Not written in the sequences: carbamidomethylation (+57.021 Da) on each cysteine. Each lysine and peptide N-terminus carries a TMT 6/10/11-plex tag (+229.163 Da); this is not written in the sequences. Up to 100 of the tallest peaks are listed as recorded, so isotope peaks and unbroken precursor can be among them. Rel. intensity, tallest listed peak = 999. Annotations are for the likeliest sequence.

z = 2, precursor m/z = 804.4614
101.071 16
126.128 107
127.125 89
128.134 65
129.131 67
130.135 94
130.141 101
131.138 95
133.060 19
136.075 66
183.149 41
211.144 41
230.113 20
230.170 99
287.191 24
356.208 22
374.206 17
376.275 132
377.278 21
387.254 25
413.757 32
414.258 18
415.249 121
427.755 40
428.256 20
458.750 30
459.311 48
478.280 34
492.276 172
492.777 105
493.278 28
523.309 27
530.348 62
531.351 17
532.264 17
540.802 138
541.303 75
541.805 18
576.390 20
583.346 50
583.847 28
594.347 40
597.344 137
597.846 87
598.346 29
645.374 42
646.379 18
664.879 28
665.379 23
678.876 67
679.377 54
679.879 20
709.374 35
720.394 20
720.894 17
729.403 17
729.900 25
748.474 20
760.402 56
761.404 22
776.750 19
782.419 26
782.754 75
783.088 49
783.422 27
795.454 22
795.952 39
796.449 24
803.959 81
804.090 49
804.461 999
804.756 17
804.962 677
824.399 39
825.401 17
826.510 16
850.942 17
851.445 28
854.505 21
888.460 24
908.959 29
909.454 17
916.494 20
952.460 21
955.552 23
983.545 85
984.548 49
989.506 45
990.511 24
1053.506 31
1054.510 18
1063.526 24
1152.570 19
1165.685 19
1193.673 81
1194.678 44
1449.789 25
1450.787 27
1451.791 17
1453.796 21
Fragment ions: 376.275 y1+ | 576.390 y3+ | 748.474 y5+ | 1193.673 y9+ | 597.344 y9++ | 287.191 b1+ | 415.249 b2+ | 387.254 a2+ | 795.454 p-H2O++ | 795.952 p-NH3++ | 804.461 p++ | 101.071 imm Q | 136.075 imm Y | 230.170 intact tag | 126.128 reporter ion | 127.125 reporter ion | 128.134 reporter ion | 129.131 reporter ion | 130.135 reporter ion | 130.141 reporter ion | 131.138 reporter ion | 377.278 y1+ isotope | 597.846 y9++ isotope | 598.346 y9++ 2nd isotope | 796.449 p-NH3++ isotope | 804.962 p++ isotope | 1194.678 y9+ isotope
Putative peptide: GQPGQYTASIK
Match confidence: 99%
Also possible: none close
PTMs: only the fixed ones
Calculated mass: 1606.9085 Da
Intensity explained: 56%
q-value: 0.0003
Probably mixed in: RGNTPVEPLYTQDDAM(+15.99)K, 3+, precursor 803.76. Ions: 523.309 y2+ | 594.347 y3+ | 709.374 y4+ | 824.399 y5+ | 854.505 b6+ | 952.460 y6+ | 983.545 b7+ | 1053.506 y7+

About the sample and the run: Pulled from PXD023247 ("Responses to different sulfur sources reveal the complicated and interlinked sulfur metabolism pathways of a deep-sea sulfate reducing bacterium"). Sample origin: Oceanidesulfovibrio marinus. Recorded for this sample: run type: fraction series; strain: CS1; material: cells. Enzyme used for proteolysis: trypsin. Mass spectrometer Q Exactive Plus, fragmentation HCD.